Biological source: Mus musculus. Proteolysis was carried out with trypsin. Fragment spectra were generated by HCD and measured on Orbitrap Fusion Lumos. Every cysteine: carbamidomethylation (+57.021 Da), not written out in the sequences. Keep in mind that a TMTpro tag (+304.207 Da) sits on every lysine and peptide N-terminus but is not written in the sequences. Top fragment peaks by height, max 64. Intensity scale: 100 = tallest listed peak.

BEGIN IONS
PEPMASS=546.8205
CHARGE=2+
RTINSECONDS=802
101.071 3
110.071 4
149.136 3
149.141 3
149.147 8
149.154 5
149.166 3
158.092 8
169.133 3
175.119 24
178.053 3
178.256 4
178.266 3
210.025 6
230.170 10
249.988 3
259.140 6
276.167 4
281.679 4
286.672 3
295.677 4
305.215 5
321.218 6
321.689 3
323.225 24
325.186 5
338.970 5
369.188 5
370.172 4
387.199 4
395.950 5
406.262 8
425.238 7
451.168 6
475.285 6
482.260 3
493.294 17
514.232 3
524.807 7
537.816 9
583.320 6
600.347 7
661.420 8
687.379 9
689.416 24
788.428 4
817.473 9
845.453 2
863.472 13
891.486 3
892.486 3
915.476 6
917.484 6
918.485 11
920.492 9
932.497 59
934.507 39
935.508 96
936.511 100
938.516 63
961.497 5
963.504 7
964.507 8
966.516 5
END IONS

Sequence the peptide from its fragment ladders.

From precursor m/z 546.8205 and charge 2+, the neutral mass comes to 1091.626 Da.

From the C-terminus, the y series, with water plus one proton (19.018) as its origin:
y1 175.119: +156.101 = R
y2 276.167: +101.048 = T
y? 600.347: +324.180 = an open gap
y? 687.379: +87.032 = S
Gap between the last y ion and the whole peptide (MH+): 405.25 = T with the terminal +304.21

With a proton (1.007) as the starting point, the b ladder from the N-terminus reads:
b1 406.262: +405.255 = T with the terminal +304.21
b2 493.294: +87.032 = S
b4 689.416: +196.122 = possibly P + V (order not shown)
b5 817.473: +128.057 = Q
Subtract the last b ion from the whole peptide (MH+, less water): 257.15 = possibly R + T (order not shown)

So far the sequence reads TS(196.122 Da)QTR, with masses in place of the unread parts.

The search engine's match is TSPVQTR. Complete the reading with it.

196.122: PV, 196.121 by calculation
Total: 1091.626 Da calculated, 1091.626 Da from the precursor.

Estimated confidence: confident, 98%
Assigned peaks: 101.071 immonium Q, 158.092 y1-NH3, 175.119 y1, 259.140 y2-NH3, 276.167 y2, 305.215 intact tag, 387.199 y3-NH3, 406.262 b1, 475.285 b2-H2O, 493.294 b2, 537.816 parent-H2O++, 583.320 y5-NH3, 600.347 y5, 661.420 a4, 687.379 y6, 689.416 b4, 817.473 b5